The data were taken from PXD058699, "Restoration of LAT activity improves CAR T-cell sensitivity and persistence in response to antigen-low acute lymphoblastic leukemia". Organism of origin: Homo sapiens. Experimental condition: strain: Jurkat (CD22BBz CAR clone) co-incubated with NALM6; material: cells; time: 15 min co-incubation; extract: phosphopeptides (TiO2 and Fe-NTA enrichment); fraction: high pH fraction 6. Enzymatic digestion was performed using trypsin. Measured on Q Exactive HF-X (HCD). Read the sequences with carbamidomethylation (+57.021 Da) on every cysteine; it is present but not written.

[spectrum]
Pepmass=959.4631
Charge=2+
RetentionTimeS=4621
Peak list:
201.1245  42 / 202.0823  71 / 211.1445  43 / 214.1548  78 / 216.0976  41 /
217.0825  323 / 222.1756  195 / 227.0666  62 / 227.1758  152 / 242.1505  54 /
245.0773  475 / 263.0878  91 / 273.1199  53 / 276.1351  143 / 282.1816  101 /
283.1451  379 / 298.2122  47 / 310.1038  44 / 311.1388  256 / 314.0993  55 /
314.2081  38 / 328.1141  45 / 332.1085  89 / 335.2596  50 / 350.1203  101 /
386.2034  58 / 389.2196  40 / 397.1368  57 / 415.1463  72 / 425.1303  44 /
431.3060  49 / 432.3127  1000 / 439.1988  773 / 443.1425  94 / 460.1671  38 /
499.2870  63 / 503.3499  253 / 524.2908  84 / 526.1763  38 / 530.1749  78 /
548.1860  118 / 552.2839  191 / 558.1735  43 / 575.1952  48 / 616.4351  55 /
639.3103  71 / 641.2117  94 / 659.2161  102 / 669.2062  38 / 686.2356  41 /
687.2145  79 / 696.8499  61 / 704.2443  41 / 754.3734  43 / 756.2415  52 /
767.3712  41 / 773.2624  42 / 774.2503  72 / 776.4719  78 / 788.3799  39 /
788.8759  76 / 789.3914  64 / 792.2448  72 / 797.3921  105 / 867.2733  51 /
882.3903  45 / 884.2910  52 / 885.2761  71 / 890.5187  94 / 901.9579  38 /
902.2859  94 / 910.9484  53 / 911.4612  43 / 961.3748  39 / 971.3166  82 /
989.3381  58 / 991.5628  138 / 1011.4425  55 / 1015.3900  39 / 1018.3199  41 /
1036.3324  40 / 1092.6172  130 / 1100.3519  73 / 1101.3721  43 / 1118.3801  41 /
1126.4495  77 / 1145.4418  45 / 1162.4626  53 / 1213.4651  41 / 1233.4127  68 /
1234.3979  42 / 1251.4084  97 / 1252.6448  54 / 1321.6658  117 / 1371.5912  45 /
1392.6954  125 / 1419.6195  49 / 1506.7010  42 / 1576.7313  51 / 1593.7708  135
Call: IISNAS(ph)CTTNCLAPLAK(+4)
ID confidence: secure
Formula: C76H129[2H]4N22O29PS2; Calculated monoisotopic mass: 1916.9039 Da; Bonds covered: 13 of 16; Source protein: Glyceraldehyde-3-phosphate dehydrogenase (GAPDH, P04406); Order not shown by the fragments: N4-A5, A16-K17
Fragment assignments: y2+ 222.1756, b2+ 227.1758, int(SNA) 273.1199, int(LAP) 282.1816, b3+ 314.2081, y3+ 335.2596, int(ISNA) 386.2034, y4+ 432.3127, b5+ 499.2870, y5+ 503.3499, y6+ 616.4351, y13-H3PO4++ 696.8499, y7+ 776.4719, y15-H3PO4++ 797.3921, y8+ 890.5187, y9+ 991.5628, y10+ 1092.6172, y11+ 1252.6448, y12-H3PO4+ 1321.6658, y13-H3PO4+ 1392.6954, y12+ 1419.6195, y15-H3PO4+ 1593.7708